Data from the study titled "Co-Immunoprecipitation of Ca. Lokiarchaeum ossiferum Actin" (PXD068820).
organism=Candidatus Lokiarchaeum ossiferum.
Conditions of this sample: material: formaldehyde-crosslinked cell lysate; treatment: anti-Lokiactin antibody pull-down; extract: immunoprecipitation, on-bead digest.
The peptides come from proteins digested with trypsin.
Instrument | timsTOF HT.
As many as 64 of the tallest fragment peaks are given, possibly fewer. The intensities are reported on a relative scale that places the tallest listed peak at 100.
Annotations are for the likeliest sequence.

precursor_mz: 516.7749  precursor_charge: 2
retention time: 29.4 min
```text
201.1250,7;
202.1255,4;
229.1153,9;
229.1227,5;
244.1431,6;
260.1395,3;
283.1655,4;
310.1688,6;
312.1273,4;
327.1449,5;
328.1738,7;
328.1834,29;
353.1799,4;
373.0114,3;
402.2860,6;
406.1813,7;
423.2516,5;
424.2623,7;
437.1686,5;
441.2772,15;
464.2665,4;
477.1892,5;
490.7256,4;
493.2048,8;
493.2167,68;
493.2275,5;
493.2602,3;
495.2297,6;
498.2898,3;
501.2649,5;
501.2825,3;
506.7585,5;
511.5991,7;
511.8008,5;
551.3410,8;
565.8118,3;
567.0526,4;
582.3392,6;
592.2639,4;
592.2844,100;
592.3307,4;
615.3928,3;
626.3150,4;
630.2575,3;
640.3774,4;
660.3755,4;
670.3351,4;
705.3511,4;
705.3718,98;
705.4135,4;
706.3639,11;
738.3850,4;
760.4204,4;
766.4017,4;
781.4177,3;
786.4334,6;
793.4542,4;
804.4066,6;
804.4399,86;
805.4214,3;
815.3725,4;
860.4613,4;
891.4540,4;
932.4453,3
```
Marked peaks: 201.1250: a2 | 229.1153: b2 | 328.1834: b3 | 406.1813: y3 | 441.2772: b4 | 493.2167: y4 | 592.2844: y5 | 705.3718: y6 | 786.4334: y7-H2O | 804.4399: y7
Candidates, best first:
1. EVVIVSAC(cam)R	high, 99%
Mods: carbamidomethylation on C8 | Formula: C43H77N13O14S | Mass error: -7.9 ppm | Cleavages seen: 5 of 8 | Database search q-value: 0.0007 | Protein: 3-ketoacyl-CoA thiolase (NEF87_001581, A0ABY6HP46) | Position in protein: 72-80 | Organism: Candidatus Lokiarchaeum | Measured neutral mass: 1031.535 Da